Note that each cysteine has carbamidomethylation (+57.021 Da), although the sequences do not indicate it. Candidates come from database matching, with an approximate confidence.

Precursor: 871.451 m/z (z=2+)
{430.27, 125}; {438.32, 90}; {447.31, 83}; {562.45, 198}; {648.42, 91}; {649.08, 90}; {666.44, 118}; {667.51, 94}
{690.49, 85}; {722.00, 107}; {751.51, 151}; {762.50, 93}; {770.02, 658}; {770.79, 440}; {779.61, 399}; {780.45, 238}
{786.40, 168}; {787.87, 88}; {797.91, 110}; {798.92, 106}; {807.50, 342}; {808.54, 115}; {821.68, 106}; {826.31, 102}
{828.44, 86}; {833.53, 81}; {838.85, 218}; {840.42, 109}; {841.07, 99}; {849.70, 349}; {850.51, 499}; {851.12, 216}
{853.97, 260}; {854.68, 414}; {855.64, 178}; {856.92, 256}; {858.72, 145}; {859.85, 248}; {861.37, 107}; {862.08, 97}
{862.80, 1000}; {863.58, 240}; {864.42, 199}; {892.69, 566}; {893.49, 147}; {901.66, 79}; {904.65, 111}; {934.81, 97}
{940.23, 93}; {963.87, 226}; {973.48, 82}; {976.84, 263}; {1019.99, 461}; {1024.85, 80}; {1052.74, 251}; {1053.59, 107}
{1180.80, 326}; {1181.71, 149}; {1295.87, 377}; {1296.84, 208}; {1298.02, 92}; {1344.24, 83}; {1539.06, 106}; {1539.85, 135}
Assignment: [Ammonia-loss]-QGIREVILCKDQDGK (confidence 0.99)
Mods: ammonia loss on the N-terminus; Backbone bonds with an ion: 9 of 14; Observed mass: 1740.887 Da; Order taken from the database: Q1-G2, I3-R4, E5-V6, Q12-D13, G14-K15
Peak assignments:
{430.27, 125} <?>; {438.32, 90} <b4>; {447.31, 83} <y4>; {562.45, 198} <y5>; {648.42, 91} <?>; {649.08, 90} <?>; {666.44, 118} <b6>; {667.51, 94} <?>
{690.49, 85} <y6>; {722.00, 107} <?>; {751.51, 151} <?>; {762.50, 93} <b7-NH3>; {770.02, 658} <b13++>; {770.79, 440} <?>; {779.61, 399} <b7>; {780.45, 238} <b7 M+1>
{786.40, 168} <?>; {787.87, 88} <y13++>; {797.91, 110} <?>; {798.92, 106} <?>; {807.50, 342} <?>; {808.54, 115} <?>; {821.68, 106} <?>; {826.31, 102} <?>
{828.44, 86} <?>; {833.53, 81} <y7-NH3>; {838.85, 218} <?>; {840.42, 109} <?>; {841.07, 99} <?>; {849.70, 349} <?>; {850.51, 499} <y7>; {851.12, 216} <?>
{853.97, 260} <?>; {854.68, 414} <?>; {855.64, 178} <?>; {856.92, 256} <?>; {858.72, 145} <?>; {859.85, 248} <?>; {861.37, 107} <?>; {862.08, 97} <?>
{862.80, 1000} <prec-H2O++>; {863.58, 240} <?>; {864.42, 199} <?>; {892.69, 566} <b8>; {893.49, 147} <?>; {901.66, 79} <?>; {904.65, 111} <?>; {934.81, 97} <?>
{940.23, 93} <?>; {963.87, 226} <?>; {973.48, 82} <?>; {976.84, 263} <?>; {1019.99, 461} <?>; {1024.85, 80} <?>; {1052.74, 251} <b9>; {1053.59, 107} <b9 M+1>
{1180.80, 326} <b10>; {1181.71, 149} <b10 M+1>; {1295.87, 377} <b11>; {1296.84, 208} <b11 M+1>; {1298.02, 92} <?>; {1344.24, 83} <?>; {1539.06, 106} <b13>; {1539.85, 135} <?>

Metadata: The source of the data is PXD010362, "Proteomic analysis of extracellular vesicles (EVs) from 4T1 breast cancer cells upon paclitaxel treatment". The origin of the sample is Mus musculus. Sample conditions: strain: 4T1; material: extracellular vesicles; treatment: vehicle (cremophor); time: 72 h; medium: EV-depleted medium with 5% FBS. Note that the instrument was LTQ Orbitrap Elite. Fragment m/z values are accurate only to about 0.5.